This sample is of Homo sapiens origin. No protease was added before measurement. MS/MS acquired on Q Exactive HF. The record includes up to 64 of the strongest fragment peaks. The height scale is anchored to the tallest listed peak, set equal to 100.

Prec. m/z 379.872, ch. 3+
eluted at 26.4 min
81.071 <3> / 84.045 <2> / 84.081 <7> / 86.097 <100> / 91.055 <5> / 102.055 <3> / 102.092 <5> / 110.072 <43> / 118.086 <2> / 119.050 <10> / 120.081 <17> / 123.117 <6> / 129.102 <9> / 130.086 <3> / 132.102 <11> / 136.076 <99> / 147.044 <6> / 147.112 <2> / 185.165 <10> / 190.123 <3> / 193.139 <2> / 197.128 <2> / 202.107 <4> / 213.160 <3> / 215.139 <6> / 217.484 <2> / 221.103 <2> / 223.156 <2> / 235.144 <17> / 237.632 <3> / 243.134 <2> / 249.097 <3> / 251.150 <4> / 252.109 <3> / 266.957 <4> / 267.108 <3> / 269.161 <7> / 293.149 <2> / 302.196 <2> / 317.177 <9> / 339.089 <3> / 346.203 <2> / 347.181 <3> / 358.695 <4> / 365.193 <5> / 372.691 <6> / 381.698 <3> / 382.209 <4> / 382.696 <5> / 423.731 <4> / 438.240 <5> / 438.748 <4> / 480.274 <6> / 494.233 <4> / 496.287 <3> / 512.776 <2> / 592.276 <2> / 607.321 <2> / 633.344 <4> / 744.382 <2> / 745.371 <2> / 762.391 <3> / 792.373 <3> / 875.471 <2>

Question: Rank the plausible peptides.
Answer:
#1 YVLEHNLHL: high, 99%

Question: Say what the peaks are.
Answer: y1 at 132.102 | y2 at 269.161 | y4 at 496.287 | y5 at 633.344 | y5++ at 317.177 | y6 at 762.391 | y6++ at 381.698 | y7 at 875.471 | y7++ at 438.240 | y2-H2O at 251.150 | y6-H2O at 744.382 | y6-H2O++ at 372.691 | a2 at 235.144 | int. VL-CO at 185.165 | int. VL at 213.160 | int. LE-CO at 215.139 | int. LE at 243.134 | int. EH-H2O at 249.097 | int. HN at 252.109 | int. EH at 267.108 | int. HNL at 365.193 | int. LEHN at 494.233 | E-H2O immonium at 84.045 | L/I immonium at 86.097 | E immonium at 102.055 | H immonium at 110.072 | Y immonium at 136.076

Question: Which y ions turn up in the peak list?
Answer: y1, y2, y4, y5, y6 and y7.